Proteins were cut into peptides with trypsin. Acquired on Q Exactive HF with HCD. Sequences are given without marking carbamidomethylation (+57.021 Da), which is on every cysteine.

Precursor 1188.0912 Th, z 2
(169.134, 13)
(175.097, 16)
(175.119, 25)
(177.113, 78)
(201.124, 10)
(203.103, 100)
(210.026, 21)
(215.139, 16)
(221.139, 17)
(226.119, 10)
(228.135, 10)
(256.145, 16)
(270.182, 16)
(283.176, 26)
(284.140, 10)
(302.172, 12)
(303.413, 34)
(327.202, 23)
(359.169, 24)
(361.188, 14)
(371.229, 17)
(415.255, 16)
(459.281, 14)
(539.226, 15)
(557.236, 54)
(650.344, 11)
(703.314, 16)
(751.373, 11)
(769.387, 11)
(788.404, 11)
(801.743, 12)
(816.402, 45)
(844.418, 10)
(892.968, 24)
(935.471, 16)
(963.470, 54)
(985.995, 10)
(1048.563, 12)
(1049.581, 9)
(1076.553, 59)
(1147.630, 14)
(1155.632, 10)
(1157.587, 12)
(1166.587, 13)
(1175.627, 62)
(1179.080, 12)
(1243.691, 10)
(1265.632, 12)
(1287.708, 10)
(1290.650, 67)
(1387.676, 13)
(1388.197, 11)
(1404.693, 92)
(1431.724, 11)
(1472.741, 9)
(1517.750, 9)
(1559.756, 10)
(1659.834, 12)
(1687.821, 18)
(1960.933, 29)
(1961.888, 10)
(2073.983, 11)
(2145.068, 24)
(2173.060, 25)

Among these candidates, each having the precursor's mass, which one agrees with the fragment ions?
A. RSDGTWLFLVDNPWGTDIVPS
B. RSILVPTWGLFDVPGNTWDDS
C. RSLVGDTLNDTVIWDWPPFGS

Option: A; peptide: RSDGTWLFLVDNPWGTDIVPS. b and y ions matched to peaks: 18 for A, 0 for B and 0 for C.

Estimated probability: 99%
Matched peaks:
203.10  y2
256.15  int PW-CO
284.14  int PW
302.17  y3
359.17  b3
415.26  y4
557.24  int PWGTD
703.31  b6
751.37  b13++
788.40  a7
816.40  b7
844.42  b14++
935.47  a8
963.47  b8
1048.56  a9
1076.55  b9
1147.63  a10
1175.63  b10
1179.08  precursor-H2O++
1290.65  b11
1387.68  b12-NH3
1404.69  b12
1559.76  y14
1659.83  a14
1687.82  b14
1960.93  b17
2073.98  b18
2145.07  a19
2173.06  b19